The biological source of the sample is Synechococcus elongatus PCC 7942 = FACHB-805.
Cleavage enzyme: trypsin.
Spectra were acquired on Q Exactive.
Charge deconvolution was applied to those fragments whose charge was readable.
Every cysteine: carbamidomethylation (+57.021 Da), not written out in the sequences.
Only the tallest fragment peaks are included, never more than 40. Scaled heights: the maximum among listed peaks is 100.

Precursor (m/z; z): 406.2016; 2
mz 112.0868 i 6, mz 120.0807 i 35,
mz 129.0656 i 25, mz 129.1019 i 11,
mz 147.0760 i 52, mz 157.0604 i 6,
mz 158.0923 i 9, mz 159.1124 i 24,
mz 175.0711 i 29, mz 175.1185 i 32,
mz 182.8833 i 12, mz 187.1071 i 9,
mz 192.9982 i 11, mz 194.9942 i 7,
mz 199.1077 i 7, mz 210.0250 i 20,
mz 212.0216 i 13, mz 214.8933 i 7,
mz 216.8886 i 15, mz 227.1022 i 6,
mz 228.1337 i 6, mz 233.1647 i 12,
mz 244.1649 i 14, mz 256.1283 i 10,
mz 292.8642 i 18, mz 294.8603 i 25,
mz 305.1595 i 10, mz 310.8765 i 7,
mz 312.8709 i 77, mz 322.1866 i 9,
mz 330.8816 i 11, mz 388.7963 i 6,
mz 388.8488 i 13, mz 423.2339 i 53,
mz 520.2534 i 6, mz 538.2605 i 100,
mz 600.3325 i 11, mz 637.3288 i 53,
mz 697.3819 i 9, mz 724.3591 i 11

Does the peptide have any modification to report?
No, there is none to report.

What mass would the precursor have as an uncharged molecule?
810.389 Da, i.e. (m/z − 1.00728) × 2.

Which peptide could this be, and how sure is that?
SSVDTFR
Estimated probability: 99%
Other contenders: none

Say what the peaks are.
y1 = 175.1185, y2 = 322.1866, y3 = 423.2339, y4 = 538.2605, y5 = 637.3288, y6 = 724.3591, b2 = 175.0711, y1-NH3 = 158.0923, y2-NH3 = 305.1595, y4-H2O = 520.2534, b2-H2O = 157.0604, b3-H2O = 256.1283, a2 = 147.0760, int(SV-CO) = 159.1124, int(SV) = 187.1071, imm(R-NH3) = 112.0868, imm(F) = 120.0807

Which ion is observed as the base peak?
That peak, m/z 538.2605, is y4: the last 4 residues (DTFR), charge 1+.

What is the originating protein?
Methyl-accepting chemotaxis sensory transducer with phytochrome sensor (Synpcc7942_0858, Q31PY1), residues 1395 to 1401 (shared; other genes: 1).

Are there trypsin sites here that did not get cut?
Count: 0.